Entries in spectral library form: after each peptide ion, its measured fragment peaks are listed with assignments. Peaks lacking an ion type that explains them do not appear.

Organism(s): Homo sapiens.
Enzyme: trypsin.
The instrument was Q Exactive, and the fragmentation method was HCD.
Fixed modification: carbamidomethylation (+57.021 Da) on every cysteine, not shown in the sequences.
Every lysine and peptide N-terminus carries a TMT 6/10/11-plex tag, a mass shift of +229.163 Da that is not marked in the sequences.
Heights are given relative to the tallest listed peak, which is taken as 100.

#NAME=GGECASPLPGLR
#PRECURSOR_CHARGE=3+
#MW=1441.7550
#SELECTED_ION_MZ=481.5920
#m/z	Intensity	ion
133.043	19.8	Imm-C(cam)
158.092	16.8	y1-NH3
175.119	92.0	y1
230.170	100.0	tag ion
344.214	20.1	b2
425.251	31.5	y4-NH3
442.278	82.0	y4
473.257	39.4	b3
605.293	25.8	a4
633.288	37.2	b4
652.415	82.0	y6
676.330	13.4	a5
704.325	12.4	b5
791.358	11.8	b6
$$$$
Confidence: 99%

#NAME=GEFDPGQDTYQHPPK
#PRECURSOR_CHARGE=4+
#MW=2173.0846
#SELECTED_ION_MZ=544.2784
#m/z	Intensity	ion
101.071	5.0	Imm-Q
110.071	18.9	Imm-H
120.081	8.9	Imm-F
136.076	9.1	Imm-Y
155.081	5.6	int(PG)
230.170	17.9	tag ion
235.119	3.2	int(HP)
237.168	3.8	y2++
283.140	7.7	int(PGQ)
285.694	19.6	y3++
287.192	4.6	b1
292.129	4.4	int(YQ)
354.224	7.9	y4++
376.276	43.9	y1
388.239	8.0	a2
398.167	4.7	int(DPGQ)
409.740	3.4	y5-NH3++
416.234	29.1	b2
429.188	2.9	int(YQH)
473.329	39.2	y2
535.308	9.1	a3
550.309	3.6	y7++
563.303	18.5	b3
570.382	72.1	y3
607.823	6.6	y8++
660.319	2.7	b4-H2O
663.339	3.8	y9-NH3++
678.330	100.0	b4
691.849	3.0	y10-NH3++
700.363	8.5	y10++
707.441	5.7	y4
818.472	3.0	y5-NH3
832.404	7.0	b6
$$$$
Confidence: 99%

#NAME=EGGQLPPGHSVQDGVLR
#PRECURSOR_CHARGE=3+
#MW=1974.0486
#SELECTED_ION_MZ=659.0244
#m/z	Intensity	ion
101.071	2.7	Imm-Q
110.071	21.8	Imm-H
155.082	2.6	int(PG)
158.092	2.9	y1-NH3
167.093	2.6	int(GH-CO)
175.119	12.4	y1
195.088	2.2	int(GH)
195.113	2.5	int(PP)
225.098	3.0	int(HS)
230.171	13.5	tag ion
243.109	2.2	int(GGQ)
252.135	6.4	int(PPG)
271.177	2.9	y2-NH3
359.214	3.3	b1
389.194	4.2	int(PPGH)
416.236	2.5	b2
444.294	39.1	y4
473.257	12.1	b3
476.226	2.2	int(PPGHS)
496.769	5.4	y9-H2O++
505.774	6.2	y9++
534.284	2.1	y10++
551.796	2.2	b9++
559.320	3.4	y5
573.321	18.8	a4
573.806	2.1	y11-H2O++
582.810	9.2	y11++
586.309	2.5	b10-H2O++
601.316	100.0	b4
622.332	2.5	y12-H2O++
631.337	22.0	y12++
653.024	2.0	prec-H2O+++
686.406	20.7	a5
687.380	7.7	y6
714.401	52.7	b5
786.449	10.5	y7
811.453	2.0	b6
873.480	24.6	y8
965.528	6.8	b8
1010.540	5.8	y9
1067.561	11.5	y10
1146.604	3.9	y11-H2O
1147.588	3.1	y11-NH3
1164.614	35.8	y11
1261.666	7.7	y12
$$$$
Confidence: 99%